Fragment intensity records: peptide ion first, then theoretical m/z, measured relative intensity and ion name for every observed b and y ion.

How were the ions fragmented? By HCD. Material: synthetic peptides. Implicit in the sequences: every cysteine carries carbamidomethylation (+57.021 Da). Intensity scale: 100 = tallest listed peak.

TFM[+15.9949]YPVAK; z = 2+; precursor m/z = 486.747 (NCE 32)
<pre>
147.1128[100] [y1];
218.1499[35] [y2];
249.1234[11] [b2];
317.2183[7] [y3];
414.2711[83] [y4];
436.2227[8] [y7 2+];
577.3344[66] [y5];
724.3698[73] [y6]
</pre>

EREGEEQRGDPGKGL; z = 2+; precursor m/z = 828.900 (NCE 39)
<pre>
286.1510[5] [b2];
317.2183[7] [y3];
374.2398[3] [y4];
415.1936[2] [b3];
471.2926[26] [y5];
507.7336[3] [b8 2+];
536.2443[3] [b9 2+];
593.7578[100] [b10 2+];
601.2576[9] [b5];
730.3002[10] [b6];
734.8424[5] [b13 2+];
763.3531[5] [b14 2+];
764.3792[5] [y14 2+];
927.5007[5] [y9];
1071.4813[2] [b9];
1186.5083[9] [b10];
1242.6073[4] [y12];
1371.6499[4] [y13]
</pre>

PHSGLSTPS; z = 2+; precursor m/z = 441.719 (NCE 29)
<pre>
203.1026[100] [y2];
235.1190[14] [b2];
246.6319[1] [b5 2+];
290.1479[1] [b6 2+];
304.1503[3] [y3];
322.1510[2] [b3];
379.1725[3] [b4];
492.2565[14] [b5];
579.2885[4] [b6];
680.3362[16] [b7]
</pre>

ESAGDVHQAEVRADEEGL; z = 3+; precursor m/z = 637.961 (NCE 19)
<pre>
132.1019[58] [y1];
189.1234[100] [y2];
217.0819[9] [b2];
288.1190[2] [b3];
318.1660[7] [y3];
447.2086[2] [y4];
460.1674[2] [b5];
677.3233[7] [y12 2+];
726.8575[15] [y13 2+];
784.3710[6] [y14 2+];
797.8582[9] [b15 2+];
812.8817[29] [y15 2+];
848.4003[50] [y16 2+];
862.3795[37] [b16 2+];
888.4421[4] [y8];
890.8903[44] [b17 2+];
891.9163[24] [y17 2+];
1017.4847[2] [y9];
1216.5804[1] [y11]
</pre>

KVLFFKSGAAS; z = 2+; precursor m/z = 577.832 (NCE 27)
<pre>
106.0499[5] [y1];
177.0870[9] [y2];
228.1707[31] [b2];
248.1241[1] [y3];
305.1456[1] [y4];
341.2547[25] [b3];
392.1776[4] [y5];
407.7083[1] [y8 2+];
425.7629[1] [b7 2+];
454.2737[1] [b8 2+];
464.2504[2] [y9 2+];
488.3231[17] [b4];
489.7922[5] [b9 2+];
513.7845[1] [y10 2+];
520.2725[20] [y6];
525.3107[18] [b10 2+];
635.3915[18] [b5];
667.3409[39] [y7];
763.4865[7] [b6];
814.4094[51] [y8];
907.5400[2] [b8];
927.4935[100] [y9];
978.5771[6] [b9];
1026.5619[32] [y10];
1049.6143[3] [b10]
</pre>

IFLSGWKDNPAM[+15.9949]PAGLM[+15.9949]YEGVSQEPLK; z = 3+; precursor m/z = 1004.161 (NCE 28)
<pre>
147.1128[6] [y1];
260.1969[2] [y2];
261.1598[61] [b2];
357.2496[32] [y3];
374.2438[13] [b3];
461.2758[6] [b4];
486.2922[6] [y4];
518.2973[3] [b5];
531.2744[4] [b9 2+];
579.8007[3] [b10 2+];
614.3508[4] [y5];
615.3193[11] [b11 2+];
648.8107[4] [y11 2+];
688.8370[16] [b12 2+];
701.3828[30] [y6];
704.3766[9] [b6];
737.3634[3] [b13 2+];
769.3820[5] [y14 2+];
772.8820[3] [b14 2+];
800.4512[5] [y7];
801.3927[9] [b15 2+];
817.9084[100] [y15 2+];
832.4716[2] [b7];
857.4727[37] [y8];
857.9347[2] [b16 2+];
891.4261[11] [y16 2+];
947.4985[4] [b8];
975.4710[7] [y18 2+];
986.5153[19] [y9];
1061.5415[23] [b9];
1149.5786[31] [y10];
1154.0535[4] [y21 2+];
1158.5942[2] [b10];
1229.6313[14] [b11];
1275.6038[4] [y23 2+];
1296.6140[21] [y11];
1319.1199[7] [y24 2+];
1375.6619[7] [y25 2+];
1376.1433[10] [b25 2+];
1376.6667[40] [b12];
1409.6981[6] [y12];
1466.7196[20] [y13];
1537.7567[5] [y14];
1544.7566[3] [b14];
1634.8094[36] [y15];
1714.8622[2] [b16];
1781.8448[2] [y16]
</pre>

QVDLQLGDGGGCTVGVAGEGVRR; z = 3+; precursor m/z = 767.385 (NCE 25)
<pre>
175.1190[2] [y1];
228.1343[11] [b2];
244.1586[1] [y4 2+];
337.1906[1] [y6 2+];
343.1612[8] [b3];
372.7092[3] [y7 2+];
422.2434[1] [y8 2+];
450.7541[3] [y9 2+];
456.2453[8] [b4];
487.3099[1] [y4];
550.8122[1] [y11 2+];
584.3038[5] [b5];
630.8275[1] [y12 2+];
659.3383[2] [y13 2+];
687.8489[4] [y14 2+];
697.3879[4] [b6];
716.3597[29] [y15 2+];
773.8732[13] [y16 2+];
802.3839[100] [y17 2+];
858.9260[66] [y18 2+];
869.4363[1] [b8];
922.9552[27] [y19 2+];
979.4973[10] [y20 2+];
1037.0107[35] [y21 2+];
1086.5449[3] [y22 2+]
</pre>